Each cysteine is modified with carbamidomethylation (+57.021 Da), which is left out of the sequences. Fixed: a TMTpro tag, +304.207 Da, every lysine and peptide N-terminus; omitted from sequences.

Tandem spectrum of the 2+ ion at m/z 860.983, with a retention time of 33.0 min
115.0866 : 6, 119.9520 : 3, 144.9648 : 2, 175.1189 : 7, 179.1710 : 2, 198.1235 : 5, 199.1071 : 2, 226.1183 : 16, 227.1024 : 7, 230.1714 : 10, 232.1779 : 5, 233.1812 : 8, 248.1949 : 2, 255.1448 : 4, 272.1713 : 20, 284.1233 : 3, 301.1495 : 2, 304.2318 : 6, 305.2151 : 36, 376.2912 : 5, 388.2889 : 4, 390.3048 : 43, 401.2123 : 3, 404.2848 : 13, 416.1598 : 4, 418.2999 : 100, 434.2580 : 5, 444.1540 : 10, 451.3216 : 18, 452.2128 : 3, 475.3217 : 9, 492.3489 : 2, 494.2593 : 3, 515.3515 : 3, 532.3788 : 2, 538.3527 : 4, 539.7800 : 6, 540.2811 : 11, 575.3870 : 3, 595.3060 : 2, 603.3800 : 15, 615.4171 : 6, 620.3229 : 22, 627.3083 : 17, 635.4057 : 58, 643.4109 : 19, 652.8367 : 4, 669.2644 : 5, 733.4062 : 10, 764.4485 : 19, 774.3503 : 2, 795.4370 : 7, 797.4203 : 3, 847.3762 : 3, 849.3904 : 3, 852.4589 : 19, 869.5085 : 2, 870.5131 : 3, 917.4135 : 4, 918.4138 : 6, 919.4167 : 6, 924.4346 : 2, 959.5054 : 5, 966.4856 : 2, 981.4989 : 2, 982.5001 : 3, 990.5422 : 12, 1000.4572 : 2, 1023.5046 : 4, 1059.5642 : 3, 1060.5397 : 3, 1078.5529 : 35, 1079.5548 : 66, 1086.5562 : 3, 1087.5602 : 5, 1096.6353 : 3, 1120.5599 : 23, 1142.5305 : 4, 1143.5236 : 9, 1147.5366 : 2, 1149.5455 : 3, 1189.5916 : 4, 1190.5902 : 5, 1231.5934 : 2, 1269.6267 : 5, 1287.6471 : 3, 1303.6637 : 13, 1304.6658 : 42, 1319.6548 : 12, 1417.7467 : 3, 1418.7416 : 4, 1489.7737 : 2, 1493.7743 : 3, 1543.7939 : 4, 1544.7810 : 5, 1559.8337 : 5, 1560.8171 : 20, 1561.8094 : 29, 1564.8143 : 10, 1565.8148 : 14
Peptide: LPQPEGCPSK - confident, 99%
Modified residues: only the fixed ones
Source protein: Inactive tyrosine-protein kinase 7 (PTK7, Q13308)
Protein positions: 1026-1035
Species: Homo sapiens
Peak labels:
m/z 284.1233: int(PEG)
m/z 305.2151: intact tag
m/z 390.3048: a(1)
m/z 418.2999: b(1)
m/z 444.1540: int(PEGC)
m/z 451.3216: y(1)
m/z 452.2128: int(PQPE)
m/z 515.3515: b(2)
m/z 538.3527: y(2)
m/z 539.7800: y(7)^2
m/z 615.4171: a(3)
m/z 635.4057: y(3)
m/z 643.4109: b(3)
m/z 669.2644: int(PQPEGC)
m/z 795.4370: y(4)
m/z 852.4589: y(5)
m/z 869.5085: b(5)
m/z 981.4989: y(6)
m/z 1060.5397: y(7)-H2O
m/z 1078.5529: y(7)
m/z 1086.5562: b(7)
m/z 1189.5916: y(8)-NH3
m/z 1190.5902: y(8)-NH3+i
m/z 1303.6637: y(9)

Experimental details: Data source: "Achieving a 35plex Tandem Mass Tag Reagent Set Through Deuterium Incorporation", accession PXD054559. The specimen is from Homo sapiens. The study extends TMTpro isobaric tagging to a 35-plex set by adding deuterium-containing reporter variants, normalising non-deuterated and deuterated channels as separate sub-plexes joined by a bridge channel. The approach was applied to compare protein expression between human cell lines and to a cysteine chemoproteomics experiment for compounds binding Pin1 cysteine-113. Peptides were produced with trypsin as the protease. How were the ions fragmented? By HCD.